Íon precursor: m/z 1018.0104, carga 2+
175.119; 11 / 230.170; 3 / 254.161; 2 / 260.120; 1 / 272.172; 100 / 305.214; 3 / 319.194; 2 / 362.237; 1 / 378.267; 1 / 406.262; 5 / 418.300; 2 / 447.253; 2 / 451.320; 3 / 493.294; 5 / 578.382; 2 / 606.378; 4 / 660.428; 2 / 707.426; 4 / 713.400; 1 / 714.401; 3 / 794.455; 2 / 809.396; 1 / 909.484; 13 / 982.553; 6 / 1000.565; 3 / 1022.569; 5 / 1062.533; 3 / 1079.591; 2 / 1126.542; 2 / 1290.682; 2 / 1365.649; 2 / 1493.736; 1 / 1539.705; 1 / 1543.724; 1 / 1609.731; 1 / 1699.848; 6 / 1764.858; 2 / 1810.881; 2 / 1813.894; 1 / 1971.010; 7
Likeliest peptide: [TMTpro]-TSITSDIGM[Oxidation]QFFDPR (99%)
PTMs: a TMTpro tag on the N-terminus and oxidation on M9; Calculated mass: 2034.0053 Da; Error: +0.5 ppm; Backbone bonds with an ion: 11 of 14; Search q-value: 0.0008; Measured neutral mass: 2034.006 Da
Peaks accounted for:
272.172	y2
909.484	b6
175.119	y1
1699.848	b13-CH4SO
1022.569	b7
406.262	b1
493.294	b2
606.378	b3
707.426	b4
305.214	intact tag
1062.533	y9-CH4SO
1079.591	b8
578.382	a3
1126.542	y9
254.161	y2-H2O
794.455	b5
1365.649	y12-CH4SO
1290.682	b10-CH4SO
378.267	a1
809.396	y6

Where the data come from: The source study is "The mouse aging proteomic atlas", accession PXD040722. The sample was prepared from Mus musculus. Experimental condition: strain: C57BL/6J; genotype: wild type; mixed in run: ages 6, 15, 24 and 30 months. The digest was prepared with trypsin. Acquired on Orbitrap Fusion Lumos.